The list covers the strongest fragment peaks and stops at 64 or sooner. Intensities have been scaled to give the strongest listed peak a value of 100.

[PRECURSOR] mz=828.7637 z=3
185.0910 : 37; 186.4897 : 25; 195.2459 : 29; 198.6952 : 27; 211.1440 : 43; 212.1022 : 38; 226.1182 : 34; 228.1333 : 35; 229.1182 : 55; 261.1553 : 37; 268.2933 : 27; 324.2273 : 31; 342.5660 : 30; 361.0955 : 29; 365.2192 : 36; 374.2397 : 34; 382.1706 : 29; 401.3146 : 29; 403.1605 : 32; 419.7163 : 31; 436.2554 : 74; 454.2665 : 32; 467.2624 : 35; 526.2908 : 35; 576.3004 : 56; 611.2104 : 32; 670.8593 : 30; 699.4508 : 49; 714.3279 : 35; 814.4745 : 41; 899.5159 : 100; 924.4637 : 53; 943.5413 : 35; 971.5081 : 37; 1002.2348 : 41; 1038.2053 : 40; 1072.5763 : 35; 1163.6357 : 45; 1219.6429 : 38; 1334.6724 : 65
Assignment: IDAVIHM(ox)GAISSTTEQDANLLLR [about even]
Marked peaks:
185.0910 : 37 <?>; 186.4897 : 25 <?>; 195.2459 : 29 <?>; 198.6952 : 27 <?>; 211.1440 : 43 <?>; 212.1022 : 38 <?>; 226.1182 : 34 <?>; 228.1333 : 35 <?>; 229.1182 : 55 <b2>; 261.1553 : 37 <?>; 268.2933 : 27 <?>; 324.2273 : 31 <?>; 342.5660 : 30 <?>; 361.0955 : 29 <?>; 365.2192 : 36 <?>; 374.2397 : 34 <?>; 382.1706 : 29 <?>; 401.3146 : 29 <?>; 403.1605 : 32 <?>; 419.7163 : 31 <?>; 436.2554 : 74 <?>; 454.2665 : 32 <?>; 467.2624 : 35 <?>; 526.2908 : 35 <?>; 576.3004 : 56 <?>; 611.2104 : 32 <?>; 670.8593 : 30 <?>; 699.4508 : 49 <y6>; 714.3279 : 35 <?>; 814.4745 : 41 <y7>; 899.5159 : 100 <?>; 924.4637 : 53 <b9>; 943.5413 : 35 <?>; 971.5081 : 37 <?>; 1002.2348 : 41 <?>; 1038.2053 : 40 <?>; 1072.5763 : 35 <?>; 1163.6357 : 45 <?>; 1219.6429 : 38 <?>; 1334.6724 : 65 <?>

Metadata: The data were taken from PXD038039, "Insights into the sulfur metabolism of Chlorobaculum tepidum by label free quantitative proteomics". The sample originates from Chlorobaculum tepidum TLS. Recorded for this sample: material: whole cell lysate; time: 40 hours post incubation. Digest: trypsin. Fragmentation method: HCD.